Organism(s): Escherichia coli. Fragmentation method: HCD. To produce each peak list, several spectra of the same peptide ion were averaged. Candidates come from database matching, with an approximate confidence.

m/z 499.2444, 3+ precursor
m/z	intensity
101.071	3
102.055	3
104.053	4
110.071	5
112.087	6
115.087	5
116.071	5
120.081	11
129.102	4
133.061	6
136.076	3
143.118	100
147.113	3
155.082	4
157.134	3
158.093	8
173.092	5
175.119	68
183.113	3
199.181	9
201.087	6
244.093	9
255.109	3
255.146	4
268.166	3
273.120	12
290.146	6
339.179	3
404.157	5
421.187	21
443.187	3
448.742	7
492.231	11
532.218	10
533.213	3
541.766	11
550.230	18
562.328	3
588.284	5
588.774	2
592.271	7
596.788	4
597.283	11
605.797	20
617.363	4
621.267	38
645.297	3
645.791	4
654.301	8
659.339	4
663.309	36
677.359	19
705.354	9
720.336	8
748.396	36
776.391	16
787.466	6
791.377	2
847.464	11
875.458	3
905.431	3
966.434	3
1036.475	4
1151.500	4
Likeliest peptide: GIDQVGLAVAEMDR + a sodium ion in place of a proton (+21.982 Da) (site open) (99%)
Source protein: Methyl-accepting chemotaxis protein I (tsr, P02942)
What each peak is: 101.07 imm(Q), 102.06 imm(E), 104.05 imm(M), 112.09 imm(R-NH3), 143.12 a2, 158.09 y1-NH3, 173.09 internal AE-CO, 175.12 y1, 201.09 internal AE, 273.12 y2-NH3, 290.15 y2, 404.16 y3-NH3, 421.19 y3, 532.22 y4-H2O, 533.21 y4-H2O isotope, 550.23 y4, 592.27 b6, 621.27 y5, 654.30 y12-H2O 2+, 663.31 y12 2+, 677.36 a7, 705.35 b7, 720.34 y6, 748.40 a8, 776.39 b8, 791.38 y7, 847.46 a9, 875.46 b9